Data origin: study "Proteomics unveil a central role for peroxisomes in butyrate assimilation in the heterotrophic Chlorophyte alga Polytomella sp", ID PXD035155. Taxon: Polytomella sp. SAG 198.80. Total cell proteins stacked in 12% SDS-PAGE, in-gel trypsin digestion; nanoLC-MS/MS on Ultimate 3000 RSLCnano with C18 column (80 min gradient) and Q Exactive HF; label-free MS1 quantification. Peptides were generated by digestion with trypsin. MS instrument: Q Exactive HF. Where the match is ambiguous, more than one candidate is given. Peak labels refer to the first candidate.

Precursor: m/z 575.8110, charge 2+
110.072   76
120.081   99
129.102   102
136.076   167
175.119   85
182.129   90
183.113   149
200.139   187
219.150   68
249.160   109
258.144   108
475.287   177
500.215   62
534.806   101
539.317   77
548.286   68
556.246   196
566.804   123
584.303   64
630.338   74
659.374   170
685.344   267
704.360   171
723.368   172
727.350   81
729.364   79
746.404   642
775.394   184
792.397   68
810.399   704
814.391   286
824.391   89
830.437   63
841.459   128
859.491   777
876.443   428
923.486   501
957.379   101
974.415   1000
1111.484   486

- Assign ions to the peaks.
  [(475.29, "y4"), (723.37, "y6 +M(ox)T"), (810.40, "y7 +S"), (923.49, "y8 +L"), (876.44, "b8"), (129.10, "y1-H2O"), (258.14, "y2-NH3"), (659.37, "y6-CH4SO"), (746.40, "y7-CH4SO"), (792.40, "y7-H2O"), (859.49, "y8-CH4SO"), (200.14, "a2"), (566.80, "prec-H2O^2+")]

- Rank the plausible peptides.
  QVLSM(ox)TSLQK
Probability correct: 0.99

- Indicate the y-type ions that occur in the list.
  y4, y6, y7 and y8.

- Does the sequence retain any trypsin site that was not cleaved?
  None present.

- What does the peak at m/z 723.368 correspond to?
  m/z 723.368, ion y6, the last 6 residues (MTSLQK), charge 1+.

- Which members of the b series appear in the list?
  b8.